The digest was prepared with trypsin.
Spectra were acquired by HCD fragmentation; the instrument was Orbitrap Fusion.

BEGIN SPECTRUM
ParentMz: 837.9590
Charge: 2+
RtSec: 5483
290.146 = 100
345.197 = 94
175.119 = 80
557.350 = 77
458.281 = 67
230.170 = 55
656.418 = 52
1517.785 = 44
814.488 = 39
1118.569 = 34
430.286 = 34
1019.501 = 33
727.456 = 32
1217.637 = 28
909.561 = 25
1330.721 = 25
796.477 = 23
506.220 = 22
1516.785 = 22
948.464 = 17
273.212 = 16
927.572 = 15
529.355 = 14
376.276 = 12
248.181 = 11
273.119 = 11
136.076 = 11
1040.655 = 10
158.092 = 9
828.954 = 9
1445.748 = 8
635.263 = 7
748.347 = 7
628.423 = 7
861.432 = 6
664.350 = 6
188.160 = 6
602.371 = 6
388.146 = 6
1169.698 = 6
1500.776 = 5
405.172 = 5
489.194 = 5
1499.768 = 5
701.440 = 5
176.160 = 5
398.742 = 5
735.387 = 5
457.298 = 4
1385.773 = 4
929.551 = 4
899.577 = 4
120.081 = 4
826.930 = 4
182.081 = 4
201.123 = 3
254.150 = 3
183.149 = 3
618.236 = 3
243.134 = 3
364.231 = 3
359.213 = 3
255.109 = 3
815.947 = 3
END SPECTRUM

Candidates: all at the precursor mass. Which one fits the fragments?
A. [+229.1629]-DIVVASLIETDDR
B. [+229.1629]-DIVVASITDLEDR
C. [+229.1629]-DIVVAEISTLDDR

A fits best. b and y ions matched: 22 for A, 18 for B and 15 for C.

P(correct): 99%
Annotation:
- 175.119: y(1)
- 290.146: y(2)
- 405.172: y(3)
- 506.220: y(4)
- 635.263: y(5)
- 748.347: y(6)
- 861.432: y(7)
- 948.464: y(8)
- 1019.501: y(9)
- 1118.569: y(10)
- 1217.637: y(11)
- 1330.721: y(12)
- 345.197: b(1)
- 458.281: b(2)
- 557.350: b(3)
- 656.418: b(4)
- 727.456: b(5)
- 814.488: b(6)
- 927.572: b(7)
- 1040.655: b(8)
- 1169.698: b(9)
- 1385.773: b(11)
- 158.092: y(1)-17
- 273.119: y(2)-17
- 388.146: y(3)-17
- 489.194: y(4)-17
- 618.236: y(5)-17
- 796.477: b(6)-18
- 909.561: b(7)-18
- 430.286: a(2)
- 529.355: a(3)
- 628.423: a(4)
- 899.577: a(7)
- 828.954: precursor-18(2+)
- 201.123: internal SL
- 243.134: internal IE
- 230.170: intact tag